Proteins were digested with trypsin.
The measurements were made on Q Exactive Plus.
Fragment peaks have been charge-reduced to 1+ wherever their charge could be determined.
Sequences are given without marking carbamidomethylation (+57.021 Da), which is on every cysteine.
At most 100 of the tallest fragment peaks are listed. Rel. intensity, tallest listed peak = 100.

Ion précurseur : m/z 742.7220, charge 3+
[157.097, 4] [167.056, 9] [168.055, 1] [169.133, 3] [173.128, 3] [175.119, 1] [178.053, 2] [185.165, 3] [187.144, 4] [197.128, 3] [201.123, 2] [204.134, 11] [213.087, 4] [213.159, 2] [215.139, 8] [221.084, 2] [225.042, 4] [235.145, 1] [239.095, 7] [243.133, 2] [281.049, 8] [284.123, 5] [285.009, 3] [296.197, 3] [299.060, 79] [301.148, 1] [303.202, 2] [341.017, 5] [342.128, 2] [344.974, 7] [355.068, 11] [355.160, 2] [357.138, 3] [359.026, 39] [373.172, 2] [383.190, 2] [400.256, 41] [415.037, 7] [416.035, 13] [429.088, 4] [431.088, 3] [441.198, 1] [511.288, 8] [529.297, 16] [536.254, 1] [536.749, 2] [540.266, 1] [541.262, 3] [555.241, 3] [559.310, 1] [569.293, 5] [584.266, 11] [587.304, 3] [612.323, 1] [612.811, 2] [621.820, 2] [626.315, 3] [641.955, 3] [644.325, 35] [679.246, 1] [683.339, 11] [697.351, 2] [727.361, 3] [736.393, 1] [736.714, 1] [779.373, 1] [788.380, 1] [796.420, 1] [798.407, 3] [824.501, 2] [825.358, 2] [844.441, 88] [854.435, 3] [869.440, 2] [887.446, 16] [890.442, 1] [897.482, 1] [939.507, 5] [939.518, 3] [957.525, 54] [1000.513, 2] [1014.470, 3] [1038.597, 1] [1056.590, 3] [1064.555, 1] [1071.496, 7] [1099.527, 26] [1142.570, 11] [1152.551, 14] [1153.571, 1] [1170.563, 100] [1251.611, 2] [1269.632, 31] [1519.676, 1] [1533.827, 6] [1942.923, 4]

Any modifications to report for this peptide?
No modification to report.

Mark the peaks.
204.134 → y(2)+ +GK
303.202 → y(3)+ +V
400.256 → y(4)+ +P
529.297 → y(5)+ +E
644.325 → y(6)+ +D
844.441 → y(8)+ +TV
957.525 → y(9)+ +L
1056.590 → y(10)+ +V
157.097 → b(2)+ +VG
373.172 → b(4)+ +SE
587.304 → b(6)+ +TI
887.446 → b(9)+ +KGD
1099.527 → b(11)+ +PD
1170.563 → b(12)+ +A
1269.632 → b(13)+ +V
511.288 → y(5)-H2O+
626.315 → y(6)-H2O+
939.518 → y(9)-H2O+
355.160 → b(4)-H2O+
569.293 → b(6)-H2O+
869.440 → b(9)-H2O+
541.262 → b(11)-H2O++
1152.551 → b(12)-H2O+
1251.611 → b(13)-H2O+
559.310 → a(6)+
1142.570 → a(12)+
736.714 → prec-H2O+++
169.133 → int(PV-CO)
173.128 → int(TV-CO)
185.165 → int(VL-CO)
187.144 → int(TI-CO)
197.128 → int(PV)
201.123 → int(TV)
213.087 → int(DP)
213.159 → int(VL)
215.139 → int(TI)
284.123 → int(PDA)
301.148 → int(KGD)
342.128 → int(DEP)
383.190 → int(PDAV)
441.198 → int(VDEP)

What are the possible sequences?
  VGSETIKGDPDAVLTVDEPVGK [0.99]

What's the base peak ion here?
For m/z 1170.563, the assignment is b(12)+: the first 12 residues (VGSETIKGDPDA), charge 1+.

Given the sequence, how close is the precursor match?
The theoretical value, m/z 742.7215, yields a relative error of +0.7 ppm.